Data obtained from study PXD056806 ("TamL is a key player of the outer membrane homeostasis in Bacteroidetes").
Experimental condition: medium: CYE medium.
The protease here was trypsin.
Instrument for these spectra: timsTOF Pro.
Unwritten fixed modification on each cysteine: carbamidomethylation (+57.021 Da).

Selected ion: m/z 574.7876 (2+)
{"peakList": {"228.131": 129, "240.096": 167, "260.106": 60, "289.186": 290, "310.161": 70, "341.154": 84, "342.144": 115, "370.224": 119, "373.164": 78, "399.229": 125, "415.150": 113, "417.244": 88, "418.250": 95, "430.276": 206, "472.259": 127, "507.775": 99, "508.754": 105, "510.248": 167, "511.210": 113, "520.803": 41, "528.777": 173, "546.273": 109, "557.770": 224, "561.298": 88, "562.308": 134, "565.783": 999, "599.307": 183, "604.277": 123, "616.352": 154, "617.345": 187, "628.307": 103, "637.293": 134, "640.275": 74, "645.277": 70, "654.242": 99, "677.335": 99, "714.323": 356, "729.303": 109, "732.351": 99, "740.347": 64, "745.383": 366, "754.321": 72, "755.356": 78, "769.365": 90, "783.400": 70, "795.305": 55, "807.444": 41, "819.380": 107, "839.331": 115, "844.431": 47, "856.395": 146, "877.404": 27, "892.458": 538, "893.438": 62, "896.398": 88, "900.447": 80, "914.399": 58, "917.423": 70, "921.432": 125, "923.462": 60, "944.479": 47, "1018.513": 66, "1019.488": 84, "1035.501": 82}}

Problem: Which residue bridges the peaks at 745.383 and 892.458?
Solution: With a residue mass of 147.068, phenylalanine (F) matches the gap of 147.075.

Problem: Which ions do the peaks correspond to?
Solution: 240.096 b2-NH3; 289.186 y3; 417.244 y4; 565.783 parent-H2O(2+); 599.307 y6-NH3; 616.352 y6; 714.323 b6-H2O; 745.383 y7; 892.458 y8; 914.399 b8-NH3

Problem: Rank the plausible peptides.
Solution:
* QQFEQAQAAK [0.99]